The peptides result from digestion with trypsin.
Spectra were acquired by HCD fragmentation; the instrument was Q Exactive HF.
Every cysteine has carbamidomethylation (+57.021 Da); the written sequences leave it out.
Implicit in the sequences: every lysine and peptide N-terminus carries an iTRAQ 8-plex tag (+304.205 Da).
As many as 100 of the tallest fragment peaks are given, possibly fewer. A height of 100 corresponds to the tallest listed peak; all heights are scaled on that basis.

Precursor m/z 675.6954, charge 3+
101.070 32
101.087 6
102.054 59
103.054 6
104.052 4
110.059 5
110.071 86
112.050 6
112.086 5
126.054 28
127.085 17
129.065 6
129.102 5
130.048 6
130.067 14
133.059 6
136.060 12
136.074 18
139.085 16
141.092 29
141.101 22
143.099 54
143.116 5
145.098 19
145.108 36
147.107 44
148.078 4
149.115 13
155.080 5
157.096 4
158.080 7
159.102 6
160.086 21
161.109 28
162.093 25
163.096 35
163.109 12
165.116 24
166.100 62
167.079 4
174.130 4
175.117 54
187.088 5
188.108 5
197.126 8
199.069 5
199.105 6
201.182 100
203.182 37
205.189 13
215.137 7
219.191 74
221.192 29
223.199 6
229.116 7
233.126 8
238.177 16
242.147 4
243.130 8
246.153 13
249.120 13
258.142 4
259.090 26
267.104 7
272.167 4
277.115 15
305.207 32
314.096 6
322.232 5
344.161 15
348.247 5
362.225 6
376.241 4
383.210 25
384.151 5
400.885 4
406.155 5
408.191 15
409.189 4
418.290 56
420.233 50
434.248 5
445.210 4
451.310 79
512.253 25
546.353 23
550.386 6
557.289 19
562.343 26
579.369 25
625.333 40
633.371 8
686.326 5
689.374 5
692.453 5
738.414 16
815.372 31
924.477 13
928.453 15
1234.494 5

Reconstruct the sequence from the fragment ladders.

Neutral precursor mass: 2024.064 Da, from m/z 675.6954 at charge 3+.

y series, read from the C-terminus, starting from water plus a proton (19.018):
y1 451.310: +432.292 = K(+304.21)
y2 579.369: +128.059 = Q
y3 692.453: +113.084 = L/I
The gap from the last y ion to the whole peptide (MH+) is 1332.62, which corresponds to a gap, left open

The b-ion series, read from the N-terminus, with a start of 1.007 (one proton):
b1 420.233: +419.226 = D with the terminal +304.21
b2 557.289: +137.056 = H
b3 686.326: +129.037 = E
b4 815.372: +129.046 = E
b5 928.453: +113.081 = L/I

Across the two ladders, b 928.453 to the complement of y 692.453: 405.17 = a gap, left open

What the steps support is DHEEL{405.17}LQK; they leave the rest open. L = Leu or Ile.

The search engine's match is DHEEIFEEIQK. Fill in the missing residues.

405.17 Da is FEE, whose residues add up to 405.154.
Total: 2024.068 Da calculated, 2024.064 Da from the precursor.

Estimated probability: 99%
Assignments:
- y1 +K, 451.310
- y2 +Q, 579.369
- y3 +I, 692.453
- b1 +D, 420.233
- b2 +H, 557.289
- b3 +E, 686.326
- b4 +E, 815.372
- b4^2, 408.191
- b5 +I, 928.453
- y2-NH3, 562.343
- Imm-Q, 101.070
- Imm-E, 102.054
- Imm-H, 110.071
- whole tag, 305.207